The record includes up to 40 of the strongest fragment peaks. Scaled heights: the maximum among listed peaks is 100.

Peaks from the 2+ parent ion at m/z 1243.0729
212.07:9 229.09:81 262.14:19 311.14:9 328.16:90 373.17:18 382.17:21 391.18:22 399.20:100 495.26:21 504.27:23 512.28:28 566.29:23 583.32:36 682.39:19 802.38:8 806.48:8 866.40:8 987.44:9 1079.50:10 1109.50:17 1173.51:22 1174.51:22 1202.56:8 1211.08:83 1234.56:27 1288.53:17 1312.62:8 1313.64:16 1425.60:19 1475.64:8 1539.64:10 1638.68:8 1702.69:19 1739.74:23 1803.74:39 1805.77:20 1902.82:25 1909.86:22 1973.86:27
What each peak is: 262.14 -> y2; 391.18 -> y3; 504.27 -> y4; 866.40 -> y7; 1173.51 -> y10; 1288.53 -> y11; 1425.60 -> y12; 1539.64 -> y13; 1702.69 -> y14; 1803.74 -> y15; 1902.82 -> y16; 1973.86 -> y17; 987.44 -> y17++; 1079.50 -> y19++; 229.09 -> b2; 328.16 -> b3; 399.20 -> b4; 512.28 -> b5; 583.32 -> b6; 682.39 -> b7; 1312.62 -> b12; 373.17 -> y3-H2O; 1475.64 -> y13-CH4SO; 1739.74 -> y15-CH4SO; 1909.86 -> y17-CH4SO; 212.07 -> b2-NH3; 311.14 -> b3-NH3; 382.17 -> b4-NH3; 495.26 -> b5-NH3; 566.29 -> b6-NH3; 1211.08 -> precursor-CH4SO++; 1234.56 -> precursor-NH3++; 1174.51 -> y10 isotope
Best match: NNVAIAVTYNHDGSYSM[Oxidation]QIEDK, 0.99
PTMs: oxidation on M17
Chemical formula: C105H161N29O39S
Mass error: +3.4 ppm
Intensity explained: 92%
Backbone bonds with an ion: 15 of 21
Protein match: Methylcrotonoyl-CoA carboxylase subunit alpha, mitochondrial (MCCC1, Q96RQ3)
Location: 560-581
Precursor neutral mass: 2484.131 Da
Residues whose order the peaks leave open: G13-Y15, S16-Q18, D21-K22

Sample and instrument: The biological source of the sample is Homo sapiens. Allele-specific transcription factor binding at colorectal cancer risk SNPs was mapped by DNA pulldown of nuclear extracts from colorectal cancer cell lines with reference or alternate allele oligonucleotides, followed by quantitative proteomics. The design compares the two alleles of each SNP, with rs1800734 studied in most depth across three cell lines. Cleavage enzyme: trypsin. MS/MS fragmentation: HCD.